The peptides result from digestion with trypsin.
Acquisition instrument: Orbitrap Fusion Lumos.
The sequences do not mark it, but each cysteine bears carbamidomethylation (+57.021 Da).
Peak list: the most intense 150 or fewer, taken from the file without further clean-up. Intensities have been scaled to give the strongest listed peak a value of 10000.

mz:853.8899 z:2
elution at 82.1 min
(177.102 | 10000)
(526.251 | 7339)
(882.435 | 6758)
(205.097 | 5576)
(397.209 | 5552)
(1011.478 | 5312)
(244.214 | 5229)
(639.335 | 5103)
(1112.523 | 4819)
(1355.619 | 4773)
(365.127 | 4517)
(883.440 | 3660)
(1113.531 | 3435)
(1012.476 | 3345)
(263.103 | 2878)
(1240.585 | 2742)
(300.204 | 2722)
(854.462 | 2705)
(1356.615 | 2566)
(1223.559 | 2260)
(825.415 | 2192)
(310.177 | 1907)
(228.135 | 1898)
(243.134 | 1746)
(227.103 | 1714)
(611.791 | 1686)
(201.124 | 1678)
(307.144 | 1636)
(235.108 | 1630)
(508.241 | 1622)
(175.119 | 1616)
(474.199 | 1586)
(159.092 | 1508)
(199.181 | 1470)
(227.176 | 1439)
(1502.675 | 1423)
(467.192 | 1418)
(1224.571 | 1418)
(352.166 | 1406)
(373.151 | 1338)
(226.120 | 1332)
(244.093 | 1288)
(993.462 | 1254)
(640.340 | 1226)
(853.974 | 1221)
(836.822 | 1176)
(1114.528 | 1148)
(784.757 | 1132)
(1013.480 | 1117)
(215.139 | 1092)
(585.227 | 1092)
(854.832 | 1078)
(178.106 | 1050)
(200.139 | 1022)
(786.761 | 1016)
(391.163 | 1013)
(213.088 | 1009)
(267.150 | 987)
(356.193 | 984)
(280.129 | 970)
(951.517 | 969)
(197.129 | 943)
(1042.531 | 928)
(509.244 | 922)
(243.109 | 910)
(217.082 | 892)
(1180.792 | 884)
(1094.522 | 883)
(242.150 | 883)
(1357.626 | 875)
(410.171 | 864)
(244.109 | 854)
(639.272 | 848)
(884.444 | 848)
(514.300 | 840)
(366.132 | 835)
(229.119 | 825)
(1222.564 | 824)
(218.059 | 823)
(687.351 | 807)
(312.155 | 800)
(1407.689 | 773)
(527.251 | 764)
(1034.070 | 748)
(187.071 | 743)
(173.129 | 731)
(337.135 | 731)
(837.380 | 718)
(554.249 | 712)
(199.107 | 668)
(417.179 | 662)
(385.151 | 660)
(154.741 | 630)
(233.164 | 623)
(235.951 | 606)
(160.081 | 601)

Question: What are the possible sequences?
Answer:
  GFFDQTEGWIESYK: 99%

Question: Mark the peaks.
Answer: y2 at 310.177, y3 at 397.209, y4 at 526.251, y5 at 639.335, y6 at 825.415, y7 at 882.435, y8 at 1011.478, y9 at 1112.523, y10 at 1240.585, y11 at 1355.619, y12 at 1502.675, b2 at 205.097, b3 at 352.166, b4 at 467.192, y4-H2O at 508.241, y8-H2O at 993.462, y9-H2O at 1094.522, y10-H2O at 1222.564, y10-NH3 at 1223.559, y10-H2O²⁺ at 611.791, a2 at 177.102, int(EG) at 187.071, int(IE-CO) at 215.139, int(ES) at 217.082, int(FD-CO) at 235.108, int(IE) at 243.134, int(DQ) at 244.093, int(GW) at 244.109, int(FD) at 263.103, int(EGW) at 373.151, int(FDQ) at 391.163, int(FFD) at 410.171, int(TEGW) at 474.199, Imm-W at 159.092, a2 M+1 at 178.106, y4-H2O M+1 at 509.244, y4 M+1 at 527.251, y5 M+1 at 640.340, y7 M+1 at 883.440, y7 M+2 at 884.444, y8 M+1 at 1012.476, y8 M+2 at 1013.480, y9 M+1 at 1113.531, y9 M+2 at 1114.528, y10-NH3 M+1 at 1224.571, y11 M+1 at 1356.615, y11 M+2 at 1357.626